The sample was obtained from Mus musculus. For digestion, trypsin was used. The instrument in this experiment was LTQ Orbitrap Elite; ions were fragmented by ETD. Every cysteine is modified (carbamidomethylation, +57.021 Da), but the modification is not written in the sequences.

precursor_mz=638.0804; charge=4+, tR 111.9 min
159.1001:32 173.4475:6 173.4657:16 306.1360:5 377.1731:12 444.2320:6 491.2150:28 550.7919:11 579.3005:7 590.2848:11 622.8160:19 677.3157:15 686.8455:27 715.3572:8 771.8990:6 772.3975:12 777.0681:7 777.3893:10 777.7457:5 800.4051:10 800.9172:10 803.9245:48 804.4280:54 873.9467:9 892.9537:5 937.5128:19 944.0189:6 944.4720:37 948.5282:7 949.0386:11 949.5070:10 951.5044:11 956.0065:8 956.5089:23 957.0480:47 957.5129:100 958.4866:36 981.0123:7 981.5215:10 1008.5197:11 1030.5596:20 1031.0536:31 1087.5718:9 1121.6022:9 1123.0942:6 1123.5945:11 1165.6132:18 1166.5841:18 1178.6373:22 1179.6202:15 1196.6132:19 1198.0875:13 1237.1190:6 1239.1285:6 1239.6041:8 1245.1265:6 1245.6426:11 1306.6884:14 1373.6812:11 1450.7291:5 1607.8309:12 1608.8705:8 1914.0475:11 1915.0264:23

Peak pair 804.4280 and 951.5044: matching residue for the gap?
A gap of 147.0764 fits phenylalanine (F), residue mass 147.0684.

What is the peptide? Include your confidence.
#1 GFTPLDRFGLGQSGRIPGSVNAM(+15.99)R | high, 99%

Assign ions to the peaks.
804.4280 [c7+], 803.9245 [c15++], 944.4720 [z9+], 159.1001 [z1+], 1031.0536 [c20++ isotope], 491.2150 [z4+], 686.8455 [z13++], 1178.6373 [c11+], 1030.5596 [c20++], 1196.6132 [c23++], 622.8160 [z12++], 937.5128 [c18++], 677.3157 [z6+], 1306.6884 [c12+], 377.1731 [z3+], 1245.6426 [z12+H+], 1008.5197 [c9+], 590.2848 [z5+], 1123.5945 [c22++ isotope], 951.5044 [c8+], 550.7919 [z10++], 800.4051 [z16++], 981.5215 [c19++ isotope], 1087.5718 [c21++], 873.9467 [z17++], 1121.6022 [c10+], 715.3572 [z14++], 579.3005 [z11++], 981.0123 [c19++], 777.0681 [z22+++], 1123.0942 [c22++], 771.8990 [z15++], 1450.7291 [c14+], 306.1360 [z2+]

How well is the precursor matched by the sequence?
Taking 638.0815 as the calculated m/z, the error equals -1.7 ppm.

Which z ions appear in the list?
z1, z2, z3, z4, z5, z6, z9, z10, z11, z12, z13, z14, z15, z16, z17 and z22.